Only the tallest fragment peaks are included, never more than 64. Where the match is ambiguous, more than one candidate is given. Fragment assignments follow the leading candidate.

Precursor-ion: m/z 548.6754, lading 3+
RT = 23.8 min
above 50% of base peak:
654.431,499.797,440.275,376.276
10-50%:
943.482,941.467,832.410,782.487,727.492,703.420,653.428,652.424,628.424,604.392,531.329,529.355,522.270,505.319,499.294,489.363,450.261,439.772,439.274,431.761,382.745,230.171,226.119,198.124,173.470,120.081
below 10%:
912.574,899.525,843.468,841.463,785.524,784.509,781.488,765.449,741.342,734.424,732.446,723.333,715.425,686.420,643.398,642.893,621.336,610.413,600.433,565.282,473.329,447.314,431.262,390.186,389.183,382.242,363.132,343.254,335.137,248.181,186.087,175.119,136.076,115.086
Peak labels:
m/z 376.276: y1
m/z 505.319: y2
m/z 604.392: y3
m/z 732.446: y4
m/z 343.254: b1
m/z 529.355: b3
m/z 628.424: b4
m/z 727.492: b5
m/z 784.509: b6
m/z 912.574: b7
m/z 715.425: y4-NH3
m/z 450.261: y6-H2O++
m/z 499.797: y7-H2O++
m/z 610.413: b4-H2O
m/z 600.433: a4
m/z 230.171: cleaved tag
Suggested sequence: (tmt)-IVSVVGQQVEK(tmt) [0.99]
Mods: a TMT 6/10/11-plex tag on the N-terminus and a TMT 6/10/11-plex tag on K11; Elemental formula: C68[13C]8H132N16[15N]2O21; Theoretical neutral mass: 1643.0024 Da; Intensity explained: 37%; Backbone bonds with an ion: 9 of 10; Observed mass: 1643.004 Da

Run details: Taxon: Chlamydomonas reinhardtii. Sample details: material: extracellular vesicles from culture medium. Digestion of the proteins employed trypsin. Run on Orbitrap Fusion, fragmented with HCD.